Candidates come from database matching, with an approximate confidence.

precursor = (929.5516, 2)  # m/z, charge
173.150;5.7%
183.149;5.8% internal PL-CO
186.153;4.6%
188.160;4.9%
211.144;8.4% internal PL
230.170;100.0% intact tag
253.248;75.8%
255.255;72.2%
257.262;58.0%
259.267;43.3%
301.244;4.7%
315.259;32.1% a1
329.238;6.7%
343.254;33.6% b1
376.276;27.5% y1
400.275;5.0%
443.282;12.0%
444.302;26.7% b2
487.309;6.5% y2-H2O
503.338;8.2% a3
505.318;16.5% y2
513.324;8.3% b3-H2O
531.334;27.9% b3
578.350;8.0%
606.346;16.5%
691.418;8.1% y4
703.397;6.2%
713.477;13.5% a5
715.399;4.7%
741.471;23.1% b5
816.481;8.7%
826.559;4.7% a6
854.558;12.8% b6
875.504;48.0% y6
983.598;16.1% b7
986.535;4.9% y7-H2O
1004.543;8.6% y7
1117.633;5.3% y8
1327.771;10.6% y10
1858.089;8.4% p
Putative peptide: [+229.1629]-ITSPLLEPSSVEK[+229.1629]
ID confidence: near certain, 99%
Mods: a TMT 6/10/11-plex tag on the N-terminus and a TMT 6/10/11-plex tag on K13; Molecular formula: C78[13C]8H146N16[15N]2O26; Mass error: +1.2 ppm; Matched intensity: 58%; Backbone bonds with an ion: 9 of 12; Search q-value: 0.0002; Protein match: Proteasome subunit alpha type (KIW84_066217, A0A9D4WHI6); Species: Pisum sativum

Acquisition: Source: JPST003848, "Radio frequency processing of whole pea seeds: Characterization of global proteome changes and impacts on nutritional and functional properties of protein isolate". organism=Lathyrus oleraceus subsp. oleraceus. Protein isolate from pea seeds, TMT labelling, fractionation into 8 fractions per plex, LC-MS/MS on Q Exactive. Sample details: material: seed protein isolate. Protease for the digest: trypsin. Instrument for these spectra: Q Exactive.